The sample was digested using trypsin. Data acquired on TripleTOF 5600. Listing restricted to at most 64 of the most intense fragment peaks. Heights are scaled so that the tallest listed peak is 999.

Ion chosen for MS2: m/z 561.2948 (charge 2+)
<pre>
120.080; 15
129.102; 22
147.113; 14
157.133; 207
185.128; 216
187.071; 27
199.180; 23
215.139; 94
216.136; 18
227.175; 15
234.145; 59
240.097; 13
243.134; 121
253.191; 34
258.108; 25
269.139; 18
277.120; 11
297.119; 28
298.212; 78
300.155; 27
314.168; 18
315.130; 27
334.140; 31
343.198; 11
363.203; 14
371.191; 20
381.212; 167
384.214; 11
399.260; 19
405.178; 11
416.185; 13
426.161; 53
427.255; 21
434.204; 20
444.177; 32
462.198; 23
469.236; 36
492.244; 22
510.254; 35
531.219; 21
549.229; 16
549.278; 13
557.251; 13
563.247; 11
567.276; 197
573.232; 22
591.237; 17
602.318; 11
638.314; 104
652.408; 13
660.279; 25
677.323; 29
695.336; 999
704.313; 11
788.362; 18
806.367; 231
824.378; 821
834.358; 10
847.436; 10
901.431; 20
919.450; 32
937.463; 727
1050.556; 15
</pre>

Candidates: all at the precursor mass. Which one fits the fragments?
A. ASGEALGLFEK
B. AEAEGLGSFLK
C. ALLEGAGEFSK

ALLEGAGEFSK, option C. Per candidate, the matched b and y ions number 3 for A, 2 for B and 14 for C.

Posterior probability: 0.99
What each peak is:
147.113	y1
234.145	y2
381.212	y3
510.254	y4
567.276	y5
638.314	y6
695.336	y7
824.378	y8
937.463	y9
469.236	y9++
1050.556	y10
185.128	b2
298.212	b3
427.255	b4
129.102	y1-H2O
216.136	y2-H2O
363.203	y3-H2O
492.244	y4-H2O
677.323	y7-H2O
806.367	y8-H2O
919.450	y9-H2O
157.133	a2
399.260	a4
187.071	int(EG)
199.180	int(LL-CO)
215.139	int(LE-CO)
227.175	int(LL)
240.097	int(EGA-H2O)
243.134	int(LE)
258.108	int(EGA)
277.120	int(EF)
300.155	int(LEG)
315.130	int(EGAG)
334.140	int(GEF)
371.191	int(LEGA)
405.178	int(AGEF)
120.080	F immonium